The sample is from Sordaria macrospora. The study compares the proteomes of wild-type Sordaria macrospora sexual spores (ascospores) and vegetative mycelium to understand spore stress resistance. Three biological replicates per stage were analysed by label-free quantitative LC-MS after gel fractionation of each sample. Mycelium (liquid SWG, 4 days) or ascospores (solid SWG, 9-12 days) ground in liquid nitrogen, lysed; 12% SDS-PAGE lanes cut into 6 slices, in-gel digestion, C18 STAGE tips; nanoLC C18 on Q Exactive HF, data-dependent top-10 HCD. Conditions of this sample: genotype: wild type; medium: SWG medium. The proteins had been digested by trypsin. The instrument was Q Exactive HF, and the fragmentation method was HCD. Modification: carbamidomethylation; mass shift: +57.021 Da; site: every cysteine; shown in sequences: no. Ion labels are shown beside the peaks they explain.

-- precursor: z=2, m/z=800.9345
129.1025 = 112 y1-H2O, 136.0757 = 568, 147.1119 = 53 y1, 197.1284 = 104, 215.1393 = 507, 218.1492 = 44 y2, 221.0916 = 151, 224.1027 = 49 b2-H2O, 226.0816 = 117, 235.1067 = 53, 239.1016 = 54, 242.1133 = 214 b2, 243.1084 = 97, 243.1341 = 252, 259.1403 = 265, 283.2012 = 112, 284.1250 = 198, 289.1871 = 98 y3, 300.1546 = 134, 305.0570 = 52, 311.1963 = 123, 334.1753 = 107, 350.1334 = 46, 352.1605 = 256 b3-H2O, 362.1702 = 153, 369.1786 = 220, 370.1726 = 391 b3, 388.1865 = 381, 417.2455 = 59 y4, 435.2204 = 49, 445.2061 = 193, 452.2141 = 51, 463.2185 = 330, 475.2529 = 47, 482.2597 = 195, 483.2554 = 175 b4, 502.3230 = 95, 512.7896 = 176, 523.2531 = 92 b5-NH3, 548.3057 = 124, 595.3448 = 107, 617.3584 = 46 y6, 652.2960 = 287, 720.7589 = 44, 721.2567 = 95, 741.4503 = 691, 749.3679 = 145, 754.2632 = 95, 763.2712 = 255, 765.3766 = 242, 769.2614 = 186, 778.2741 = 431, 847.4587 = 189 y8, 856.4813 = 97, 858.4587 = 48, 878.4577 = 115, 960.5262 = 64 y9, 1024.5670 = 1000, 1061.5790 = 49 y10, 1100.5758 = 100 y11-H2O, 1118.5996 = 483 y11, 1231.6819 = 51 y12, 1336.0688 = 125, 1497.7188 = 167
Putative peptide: [+27.9949]-VNQIGTLTESIQAAK
Probability correct: 85%
Alternatives: nothing close
Mass error: +4.8 ppm | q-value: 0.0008 | Order not shown by the fragments: V1-N2, T8-E9, S10-I11